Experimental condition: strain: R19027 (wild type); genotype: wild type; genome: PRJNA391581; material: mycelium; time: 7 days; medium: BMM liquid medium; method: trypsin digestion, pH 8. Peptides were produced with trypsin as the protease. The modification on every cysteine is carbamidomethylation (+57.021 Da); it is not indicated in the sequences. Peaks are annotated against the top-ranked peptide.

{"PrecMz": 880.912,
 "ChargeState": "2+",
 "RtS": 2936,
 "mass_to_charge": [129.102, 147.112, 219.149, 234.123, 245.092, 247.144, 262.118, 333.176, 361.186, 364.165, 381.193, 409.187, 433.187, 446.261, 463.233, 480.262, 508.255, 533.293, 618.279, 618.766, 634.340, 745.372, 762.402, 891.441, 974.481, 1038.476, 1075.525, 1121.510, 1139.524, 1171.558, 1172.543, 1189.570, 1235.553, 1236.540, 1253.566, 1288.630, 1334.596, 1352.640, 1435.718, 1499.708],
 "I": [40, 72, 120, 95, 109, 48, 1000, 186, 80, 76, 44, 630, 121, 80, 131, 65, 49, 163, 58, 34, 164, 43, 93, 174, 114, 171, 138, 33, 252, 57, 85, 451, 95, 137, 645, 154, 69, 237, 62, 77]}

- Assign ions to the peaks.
  129.102 is y1-H2O, 147.112 is y1, 219.149 is int(FV-CO), 234.123 is a2, 245.092 is b2-NH3, 247.144 is int(FV), 262.118 is b2, 333.176 is y3, 361.186 is int(NFV), 381.193 is a3, 409.187 is b3, 446.261 is y4, 480.262 is a4, 508.255 is b4, 533.293 is y5, 618.279 is y11-H2O++, 634.340 is y6, 745.372 is y7-NH3, 762.402 is y7, 891.441 is y8, 974.481 is y9-CH4SO, 1038.476 is y9, 1075.525 is y10-CH4SO, 1121.510 is y10-H2O, 1139.524 is y10, 1189.570 is y11-CH4SO, 1235.553 is y11-H2O, 1236.540 is y11-NH3, 1253.566 is y11, 1288.630 is y12-CH4SO, 1352.640 is y12

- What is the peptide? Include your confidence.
  FNFVNTM(ox)EQTSLADK, 0.99

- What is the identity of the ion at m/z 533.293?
  The m/z 533.293 peak is y5, meaning the last 5 residues (SLADK), charge 1+.

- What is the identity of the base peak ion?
  The peak at m/z 262.118 is assigned to b2, which represents the first 2 residues (FN), charge 1+.

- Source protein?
  Uncharacterized protein (SMACR_07028, A0A8S8ZYH4), residues 168 to 182.

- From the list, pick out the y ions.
  y1, y3, y4, y5, y6, y7, y8, y9, y10, y11 and y12.